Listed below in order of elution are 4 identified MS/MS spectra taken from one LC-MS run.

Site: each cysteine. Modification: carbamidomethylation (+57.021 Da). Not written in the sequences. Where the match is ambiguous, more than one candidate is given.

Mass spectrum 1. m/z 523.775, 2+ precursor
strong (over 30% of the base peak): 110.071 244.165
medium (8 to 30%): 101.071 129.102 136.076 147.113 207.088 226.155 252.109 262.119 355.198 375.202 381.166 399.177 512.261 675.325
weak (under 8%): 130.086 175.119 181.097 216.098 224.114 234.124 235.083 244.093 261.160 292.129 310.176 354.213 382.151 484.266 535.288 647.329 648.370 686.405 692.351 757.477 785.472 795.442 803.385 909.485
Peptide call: HNFLYQPK [99%]
Species: Homo sapiens
Observed mass: 1045.535 Da
Fragment ions: immonium Q at 101.071, immonium H at 110.071, y1-H2O at 129.102, y1-NH3 at 130.086, immonium Y at 136.076, y1 at 147.113, a2 at 224.114, y2-H2O at 226.155, int(NF-CO) at 234.124, b2-NH3 at 235.083, y2 at 244.165, b2 at 252.109, int(FL) at 261.160, int(NF) at 262.119, int(YQ) at 292.129, y3-H2O at 354.213, y3-NH3 at 355.198, int(NFL) at 375.202, b3-H2O at 381.166, b3-NH3 at 382.151, b3 at 399.177, a4 at 484.266, b4 at 512.261, y4 at 535.288, a5 at 647.329, y5 at 648.370, b5 at 675.325, y6 at 795.442, b6 at 803.385, y7 at 909.485

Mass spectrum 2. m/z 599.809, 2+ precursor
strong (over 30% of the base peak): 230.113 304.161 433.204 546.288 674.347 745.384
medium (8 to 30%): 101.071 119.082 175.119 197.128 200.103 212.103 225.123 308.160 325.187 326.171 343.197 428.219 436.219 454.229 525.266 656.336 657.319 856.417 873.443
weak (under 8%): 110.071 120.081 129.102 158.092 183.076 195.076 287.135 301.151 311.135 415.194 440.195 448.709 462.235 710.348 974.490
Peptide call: (pyro)-QLTQAQLEER [99%]
Species: Homo sapiens
Observed mass: 1197.603 Da
Fragment ions: immonium Q at 101.071, y1-NH3 at 158.092, y1 at 175.119, a2 at 197.128, int(QA) at 200.103, int(TQ-H2O) at 212.103, b2 at 225.123, int(TQ) at 230.113, y2-NH3 at 287.135, int(TQA) at 301.151, y2 at 304.161, b3-H2O at 308.160, int(LTQ-H2O) at 325.187, b3 at 326.171, int(LTQ) at 343.197, y3-H2O at 415.194, y7-H2O 2+ at 428.219, y3 at 433.204, b4-H2O at 436.219, b4 at 454.229, b5 at 525.266, y4 at 546.288, y5-H2O at 656.336, y5-NH3 at 657.319, y5 at 674.347, y6 at 745.384, y7-NH3 at 856.417, y7 at 873.443, y8 at 974.490

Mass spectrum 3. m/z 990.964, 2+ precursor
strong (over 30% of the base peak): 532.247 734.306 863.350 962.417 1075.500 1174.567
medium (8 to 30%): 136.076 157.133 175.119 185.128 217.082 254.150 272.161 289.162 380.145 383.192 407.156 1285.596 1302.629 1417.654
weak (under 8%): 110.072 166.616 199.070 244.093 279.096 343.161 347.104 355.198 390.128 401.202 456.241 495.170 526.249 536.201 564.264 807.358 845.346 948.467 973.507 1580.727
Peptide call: ALSEYDQVLVESDNENR [99%]
Observed mass: 1979.913 Da
Fragment ions: immonium Y at 136.076, a2 at 157.133, y1 at 175.119, b2 at 185.128, int(SE-H2O) at 199.070, int(SE) at 217.082, int(DQ) at 244.093, b3-H2O at 254.150, b3 at 272.161, int(YD) at 279.096, y2 at 289.162, int(DQV) at 343.161, int(SEY) at 380.145, b4-H2O at 383.192, b4 at 401.202, int(YDQ) at 407.156, int(SEYD) at 495.170, y4 at 532.247, int(EYDQ) at 536.201, b5 at 564.264, y6 at 734.306, b7 at 807.358, y7-H2O at 845.346, y7 at 863.350, y8 at 962.417, y9 at 1075.500, y10 at 1174.567, y11-NH3 at 1285.596, y11 at 1302.629, y12 at 1417.654, y13 at 1580.727

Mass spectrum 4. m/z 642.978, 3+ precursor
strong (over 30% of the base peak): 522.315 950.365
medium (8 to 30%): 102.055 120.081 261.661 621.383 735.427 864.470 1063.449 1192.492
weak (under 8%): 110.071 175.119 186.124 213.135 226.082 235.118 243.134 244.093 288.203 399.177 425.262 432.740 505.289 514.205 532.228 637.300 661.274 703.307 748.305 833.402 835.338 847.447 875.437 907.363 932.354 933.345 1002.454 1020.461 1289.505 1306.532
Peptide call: (carb)-AFHDFSSDLENVPHLR [99%]
Species: Homo sapiens
Observed mass: 1925.912 Da
Fragment ions: immonium E at 102.055, immonium H at 110.071, immonium F at 120.081, y1 at 175.119, y3 2+ at 213.135, int(EN-H2O) at 226.082, int(PH) at 235.118, int(LE) at 243.134, int(EN) at 244.093, y4 2+ at 261.661, y2 at 288.203, b3 at 399.177, y3 at 425.262, y7 2+ at 432.740, y4-NH3 at 505.289, b4 at 514.205, y4 at 522.315, b9 2+ at 532.228, y5 at 621.383, parent-NH3 3+ at 637.300, b5 at 661.274, b12 2+ at 703.307, y6 at 735.427, b6 at 748.305, y14 2+ at 833.402, b7 at 835.338, y7-NH3 at 847.447, y7 at 864.470, b8-H2O at 932.354, b8 at 950.365, b9 at 1063.449, b10 at 1192.492, b11-NH3 at 1289.505, b11 at 1306.532

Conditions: The sample was sourced from Homo sapiens. Sample conditions: clinical group: histologically normal; time: adult; material: lung; extract: basic reversed-phase peptide fractionation; method: basic reversed-phase fractionation, LTQ Orbitrap Velos; fraction: 24. The method of fragmentation was HCD.